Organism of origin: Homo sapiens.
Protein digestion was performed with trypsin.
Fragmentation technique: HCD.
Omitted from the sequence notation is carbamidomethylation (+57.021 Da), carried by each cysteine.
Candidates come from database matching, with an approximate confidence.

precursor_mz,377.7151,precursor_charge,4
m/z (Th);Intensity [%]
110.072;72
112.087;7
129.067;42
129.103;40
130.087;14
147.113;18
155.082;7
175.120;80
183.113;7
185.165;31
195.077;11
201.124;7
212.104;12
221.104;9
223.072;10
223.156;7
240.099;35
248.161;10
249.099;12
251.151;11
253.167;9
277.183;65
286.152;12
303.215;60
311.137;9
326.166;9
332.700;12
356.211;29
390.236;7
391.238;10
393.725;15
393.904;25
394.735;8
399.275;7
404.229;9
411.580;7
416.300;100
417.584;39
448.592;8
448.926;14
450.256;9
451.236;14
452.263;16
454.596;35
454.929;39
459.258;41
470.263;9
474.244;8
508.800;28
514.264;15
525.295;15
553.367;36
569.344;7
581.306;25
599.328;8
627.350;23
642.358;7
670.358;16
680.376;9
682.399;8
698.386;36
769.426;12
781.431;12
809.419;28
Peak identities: 175.12 = y1 +R, 303.22 = y2 +K, 416.30 = y3 +L, 277.18 = y4++ +H, 682.40 = y5 +E, 391.24 = y6++ +V, 356.21 = y8+++ +RE, 393.90 = y9+++ +L, 417.58 = y10+++ +A, 399.28 = y3-NH3, 332.70 = y5-H2O++, 525.30 = y8-NH3++, 240.10 = b2-H2O, 311.14 = b3-H2O, 581.31 = b5-NH3, 809.42 = b7-NH3, 223.16 = int HL-CO, 251.15 = int HL, 286.15 = int RE, 514.26 = int REVE, 110.07 = imm. H, 112.09 = imm. R-NH3
Candidate: EQALREVEHLKR
Estimated confidence: confident
Monoisotopic mass: 1506.8267 Da
Matched intensity: 50%
Bond coverage: 9 of 11
Observed mass: 1506.831 Da
Stretches of unproven order: E1-Q2, R5-E6